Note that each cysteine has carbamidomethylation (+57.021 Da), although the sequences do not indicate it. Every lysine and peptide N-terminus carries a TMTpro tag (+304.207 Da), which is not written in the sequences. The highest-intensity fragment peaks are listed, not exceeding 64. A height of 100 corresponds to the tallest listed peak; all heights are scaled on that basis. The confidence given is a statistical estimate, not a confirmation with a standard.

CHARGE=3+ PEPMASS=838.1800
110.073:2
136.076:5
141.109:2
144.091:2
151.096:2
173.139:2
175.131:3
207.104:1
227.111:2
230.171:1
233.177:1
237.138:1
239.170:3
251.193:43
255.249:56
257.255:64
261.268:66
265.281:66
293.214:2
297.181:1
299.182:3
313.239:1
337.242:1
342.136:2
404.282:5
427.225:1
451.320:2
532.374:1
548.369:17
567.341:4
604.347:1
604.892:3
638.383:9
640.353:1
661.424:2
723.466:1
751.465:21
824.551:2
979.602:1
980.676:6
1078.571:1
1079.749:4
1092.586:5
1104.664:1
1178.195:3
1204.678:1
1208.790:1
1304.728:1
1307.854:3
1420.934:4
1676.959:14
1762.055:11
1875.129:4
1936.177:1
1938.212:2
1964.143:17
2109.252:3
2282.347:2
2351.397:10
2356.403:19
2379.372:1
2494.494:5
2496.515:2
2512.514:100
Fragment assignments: 451.320 [y1]; 548.369 [y2]; 980.676 [y3]; 1079.749 [y4]; 1208.790 [y5]; 604.892 [y5^2]; 1307.854 [y6]; 1420.934 [y7]; 1762.055 [y10]; 1875.129 [y11]; 2109.252 [y13]; 404.282 [b1]; 567.341 [b2]; 638.383 [b3]; 751.465 [b4]; 1092.586 [b7]; 1304.728 [b9]; 723.466 [a4]; 2512.514 [precursor]; 136.076 [Imm-Y]
Suggested sequence: VYALPEDLVEVKPK
Estimated confidence: 99%
Elemental formula: C99[13C]21H197N19[15N]6O31 | Theoretical neutral mass: 2511.5134 Da | Error: +1.9 ppm | Bond coverage: 11 of 13 | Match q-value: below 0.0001 | Order not shown by the fragments: P5-D7

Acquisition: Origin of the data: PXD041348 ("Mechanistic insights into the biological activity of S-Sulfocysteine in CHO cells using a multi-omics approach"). In terms of species, the sample is from Cricetulus griseus. The study examines how S-sulfocysteine, a cysteine derivative used in feeds, is taken up and metabolized by antibody-producing CHO-K1 GS cells during a fed-batch process. Cells fed cysteine or S-sulfocysteine were sampled over culture days for metabolomics and TMT-based proteomics. These runs are high-pH fractions of one TMT-multiplexed day-10 proteome sample. Conditions of this sample: run type: fraction series; strain: CHO-K1 GS; material: cells; extract: tryptic peptides, high pH reversed-phase fraction; fraction: fraction 3. Peptides were produced with trypsin as the protease. Tandem mass spectra were obtained on timsTOF Pro.